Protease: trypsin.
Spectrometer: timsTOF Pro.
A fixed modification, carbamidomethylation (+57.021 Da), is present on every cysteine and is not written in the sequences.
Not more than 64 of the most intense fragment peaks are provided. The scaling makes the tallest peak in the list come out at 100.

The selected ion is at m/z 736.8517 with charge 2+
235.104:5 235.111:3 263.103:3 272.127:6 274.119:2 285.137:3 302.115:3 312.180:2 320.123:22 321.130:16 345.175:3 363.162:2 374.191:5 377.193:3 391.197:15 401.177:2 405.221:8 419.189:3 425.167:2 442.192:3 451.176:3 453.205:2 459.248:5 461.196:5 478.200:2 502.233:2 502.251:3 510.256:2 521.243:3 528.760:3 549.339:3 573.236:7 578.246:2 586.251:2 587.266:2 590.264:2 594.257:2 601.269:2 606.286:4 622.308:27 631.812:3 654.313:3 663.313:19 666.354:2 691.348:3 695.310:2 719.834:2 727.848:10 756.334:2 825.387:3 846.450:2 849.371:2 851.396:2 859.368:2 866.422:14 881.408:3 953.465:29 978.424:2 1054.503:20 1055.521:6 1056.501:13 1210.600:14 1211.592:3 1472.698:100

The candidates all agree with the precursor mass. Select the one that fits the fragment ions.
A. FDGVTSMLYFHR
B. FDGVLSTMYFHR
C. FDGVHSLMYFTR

A

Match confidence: 99%
What each peak is:
a2: 235.111
b2: 263.103
b3-18: 302.115
y2: 312.180
b3: 320.123
int(GVTS): 345.175
a4: 391.197
b4-18: 401.177
b4: 419.189
y3: 459.248
b5-18: 502.233
y4: 622.308
y11-18^2+: 654.313
y11^2+: 663.313
prec-18^2+: 727.848
b8: 851.396
y6: 866.422
y7: 953.465
y8: 1054.503
y10: 1210.600
prec: 1472.698